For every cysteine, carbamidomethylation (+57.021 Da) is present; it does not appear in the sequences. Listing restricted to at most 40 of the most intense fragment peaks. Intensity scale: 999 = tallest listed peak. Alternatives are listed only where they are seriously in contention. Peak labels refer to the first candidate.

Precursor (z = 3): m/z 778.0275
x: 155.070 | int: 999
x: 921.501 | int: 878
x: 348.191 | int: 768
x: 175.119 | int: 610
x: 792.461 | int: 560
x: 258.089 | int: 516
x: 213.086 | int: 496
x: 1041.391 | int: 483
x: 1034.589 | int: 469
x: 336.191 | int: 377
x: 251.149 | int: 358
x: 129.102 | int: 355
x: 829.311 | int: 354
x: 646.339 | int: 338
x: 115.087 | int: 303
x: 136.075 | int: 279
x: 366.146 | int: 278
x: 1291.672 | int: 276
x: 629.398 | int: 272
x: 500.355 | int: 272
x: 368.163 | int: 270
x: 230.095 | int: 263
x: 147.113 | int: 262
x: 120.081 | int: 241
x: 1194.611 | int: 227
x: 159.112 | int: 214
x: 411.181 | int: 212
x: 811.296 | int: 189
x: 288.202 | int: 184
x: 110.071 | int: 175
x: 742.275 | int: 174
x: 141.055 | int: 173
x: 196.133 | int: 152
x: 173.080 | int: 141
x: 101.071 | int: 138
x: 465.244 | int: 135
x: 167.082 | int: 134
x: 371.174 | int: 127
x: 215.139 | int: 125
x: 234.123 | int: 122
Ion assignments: 110.071 imm. H, 136.075 imm. Y, 175.119 y(1)+, 213.086 int PD, 230.095 int PC-CO, 251.149 b(2)+, 258.089 int PC, 288.202 y(2)+, 371.174 int PCI, 411.181 b(3)+, 500.355 y(4)+, 629.398 y(5)+, 646.339 y(10)++, 742.275 b(6)+, 792.461 y(6)+, 811.296 b(7)-H2O+, 829.311 b(7)+, 921.501 y(7)+, 1034.589 y(8)+, 1041.391 b(9)+, 1194.611 y(9)+, 1291.672 y(10)+
Assignment: IHCTDDSPDPCIEYELVLR
Reliability: confident, 99%
Modified residues: only the fixed ones | Molecular formula: C99H154N26O35S2 | Monoisotopic mass: 2331.0511 Da | Share of listed intensity explained: 60% | Source protein: Translation initiation factor eIF2 assembly protein (CDC123, O75794) | Species: Homo sapiens | Order not shown by the fragments: I1-H2, T4-D6, P8-D9, L16-V17

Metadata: The sample originates from Homo sapiens. Recorded for this sample: strain: RKO; material: cells; extract: streptavidin-enriched probe-labelled cysteine peptides. Precursor fragmentation: HCD.